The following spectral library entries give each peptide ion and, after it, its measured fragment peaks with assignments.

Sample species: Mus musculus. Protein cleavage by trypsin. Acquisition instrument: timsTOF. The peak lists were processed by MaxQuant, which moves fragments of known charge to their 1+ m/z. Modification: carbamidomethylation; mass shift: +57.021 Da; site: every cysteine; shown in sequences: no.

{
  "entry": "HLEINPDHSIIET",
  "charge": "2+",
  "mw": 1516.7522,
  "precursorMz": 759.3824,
  "peakList": [[110.072, 38, "H immonium"], [120.081, 30], [129.102, 18], [131.082, 8], [136.076, 16], [143.118, 15], [147.113, 6], [167.093, 14], [183.149, 10], [211.144, 13], [212.103, 7], [223.155, 23, "a2"], [226.120, 7], [227.102, 12], [228.134, 8], [231.097, 7, "y2-H2O"], [239.102, 8], [243.135, 8], [244.166, 8], [251.150, 34, "b2"], [256.129, 45], [266.161, 17], [284.123, 6], [294.155, 9], [302.134, 6], [310.213, 6], [324.189, 7], [341.219, 6], [362.182, 9, "b3-H2O"], [369.213, 29], [468.282, 15], [512.237, 6], [525.302, 8], [542.329, 11], [564.791, 9], [565.303, 7], [582.336, 34], [607.319, 6, "b5"], [635.336, 8, "b11^2+"], [653.365, 9], [683.385, 17], [700.393, 9], [754.336, 6], [819.401, 10, "b7"], [828.461, 5], [837.366, 7], [855.378, 13], [865.487, 100], [956.456, 21, "b8"], [975.527, 18], [993.549, 9], [998.472, 9], [1025.479, 50], [1043.489, 62, "b9"], [1050.568, 69], [1081.471, 9], [1138.562, 36, "y10"], [1149.636, 37], [1156.574, 16, "b10"], [1223.600, 7], [1262.721, 9], [1314.688, 9], [1359.780, 12], [1397.706, 7]]
}
Posterior probability: 99%